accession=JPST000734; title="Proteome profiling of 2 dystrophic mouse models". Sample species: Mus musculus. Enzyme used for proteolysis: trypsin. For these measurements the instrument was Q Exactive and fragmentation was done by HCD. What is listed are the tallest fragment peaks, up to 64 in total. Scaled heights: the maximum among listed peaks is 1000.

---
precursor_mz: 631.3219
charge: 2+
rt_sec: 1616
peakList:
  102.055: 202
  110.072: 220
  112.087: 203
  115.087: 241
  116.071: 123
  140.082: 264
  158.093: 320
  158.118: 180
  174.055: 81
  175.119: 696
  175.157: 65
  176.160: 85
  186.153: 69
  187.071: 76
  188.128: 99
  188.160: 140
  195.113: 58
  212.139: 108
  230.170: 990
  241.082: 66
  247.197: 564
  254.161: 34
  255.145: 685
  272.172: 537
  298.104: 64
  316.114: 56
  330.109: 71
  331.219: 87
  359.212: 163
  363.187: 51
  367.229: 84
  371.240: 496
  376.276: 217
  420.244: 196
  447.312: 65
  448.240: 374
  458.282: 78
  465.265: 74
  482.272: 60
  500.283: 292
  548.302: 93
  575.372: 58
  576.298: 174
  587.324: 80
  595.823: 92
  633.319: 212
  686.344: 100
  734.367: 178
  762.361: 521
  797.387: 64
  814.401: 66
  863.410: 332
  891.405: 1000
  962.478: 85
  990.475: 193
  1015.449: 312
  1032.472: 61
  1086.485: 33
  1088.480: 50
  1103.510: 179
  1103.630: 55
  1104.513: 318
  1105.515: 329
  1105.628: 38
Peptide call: (tmt)-W(diox)QGEEVPR (0.90)
Monoisotopic mass: 1260.6302 Da
Cleavages seen: 7 of 7
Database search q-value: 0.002
Protein match: LIM domain and actin-binding protein 1 (Lima1, Q9ERG0)
Position in protein: 652-659
Organism: Mus musculus
Residues whose order the peaks leave open: none
Interpreted peaks: E immonium at 102.06, R-NH3 immonium at 112.09, y1-NH3 at 158.09, y1 at 175.12, int GE at 187.07, tag ion at 230.17, y2-H2O at 254.16, y2-NH3 at 255.15, y2 at 272.17, int GEE-H2O at 298.10, int GEE at 316.11, y3 at 371.24, a1 at 420.24, b1 at 448.24, y4-H2O at 482.27, y4 at 500.28, a2 at 548.30, b2 at 576.30, b3 at 633.32, y6 at 686.34, a4 at 734.37, b4 at 762.36, y7 at 814.40, a5 at 863.41, b5 at 891.41, a6 at 962.48, b6 at 990.48